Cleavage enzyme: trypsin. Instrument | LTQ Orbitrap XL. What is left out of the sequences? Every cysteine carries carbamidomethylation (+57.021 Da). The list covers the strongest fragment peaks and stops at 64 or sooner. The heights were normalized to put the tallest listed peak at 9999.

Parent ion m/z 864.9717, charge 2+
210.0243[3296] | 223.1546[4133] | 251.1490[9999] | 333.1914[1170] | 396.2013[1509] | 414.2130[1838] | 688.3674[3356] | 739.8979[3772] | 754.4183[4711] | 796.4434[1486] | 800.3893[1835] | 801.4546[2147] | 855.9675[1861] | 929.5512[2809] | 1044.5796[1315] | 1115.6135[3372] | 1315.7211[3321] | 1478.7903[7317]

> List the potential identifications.
HLYSLADKLGAAVGASR [secure]

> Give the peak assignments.
  223.1546 a2
  251.1490 b2
  333.1914 y3
  396.2013 b3-H2O
  414.2130 b3
  688.3674 y8
  739.8979 y15 2+
  796.4434 y16 2+
  800.3893 b7
  801.4546 y9
  855.9675 parent-H2O 2+
  929.5512 y10
  1044.5796 y11
  1115.6135 y12
  1315.7211 y14
  1478.7903 y15